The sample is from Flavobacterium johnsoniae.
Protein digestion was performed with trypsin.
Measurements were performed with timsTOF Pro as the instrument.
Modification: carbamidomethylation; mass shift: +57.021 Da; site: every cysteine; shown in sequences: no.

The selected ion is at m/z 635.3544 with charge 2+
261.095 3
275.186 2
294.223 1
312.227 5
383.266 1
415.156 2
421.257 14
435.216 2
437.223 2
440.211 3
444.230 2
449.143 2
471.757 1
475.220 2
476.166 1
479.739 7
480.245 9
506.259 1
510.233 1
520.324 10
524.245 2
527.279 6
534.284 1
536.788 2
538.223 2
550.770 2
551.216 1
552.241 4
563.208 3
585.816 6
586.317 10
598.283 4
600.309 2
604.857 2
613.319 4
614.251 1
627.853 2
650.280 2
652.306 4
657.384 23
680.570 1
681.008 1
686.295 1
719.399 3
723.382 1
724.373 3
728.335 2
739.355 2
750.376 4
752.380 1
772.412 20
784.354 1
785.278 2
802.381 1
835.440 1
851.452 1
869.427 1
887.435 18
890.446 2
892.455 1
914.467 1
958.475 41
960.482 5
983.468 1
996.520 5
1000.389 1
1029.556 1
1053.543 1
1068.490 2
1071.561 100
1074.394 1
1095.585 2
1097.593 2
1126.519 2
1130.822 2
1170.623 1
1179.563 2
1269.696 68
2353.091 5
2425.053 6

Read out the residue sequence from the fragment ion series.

The precursor ion (m/z 635.3544, charge 2+) has a neutral mass of 1268.694 Da.

y series, C-terminal end first, starting from the mass of water plus a proton (19.018):
y ion 421.257: +402.239 = residues left unassigned
y ion 520.324: +99.067 = V
y ion 657.384: +137.060 = H
y ion 772.412: +115.028 = D
y ion 887.435: +115.023 = D
y ion 958.475: +71.040 = A
y ion 1071.561: +113.086 = L/I
y ion 1170.623: +99.062 = V
Going from the last y ion to the whole peptide (MH+): 99.08 = V

b ladder as read from the N-terminus, with a proton (1.007) as the base:
b ion 312.227: +311.220 = residues left unassigned
b ion 383.266: +71.039 = A
b ion 613.319: +230.053 = a mass that would fit D + D
b ion 750.376: +137.057 = H
b ion 996.520: +246.144 = tentatively F + V, order unknown
b ion 1095.585: +99.065 = V
MH+ less water exceeds the last b ion by 156.11, corresponding to R

Joining the ladders at b 996.520 and y 421.257: 147.07 = F

The spectrum matches VVLADDHVFVR, whose calculated mass is 1268.688 Da. Caveat: nothing in these steps tells L from I.

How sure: 99%
Annotation:
1071.56  y_9
1269.70  precursor
958.48  y_8
657.38  y_5
772.41  y_6
887.44  y_7
421.26  y_3
520.32  y_4
479.74  y_8 2+
585.82  y_10 2+
527.28  y_9-H2O 2+
312.23  b_3
996.52  b_9
750.38  b_7
613.32  b_6
435.22  y_7-H2O 2+
1095.59  b_10
869.43  y_7-H2O
1170.62  y_10
383.27  b_4
1053.54  y_9-H2O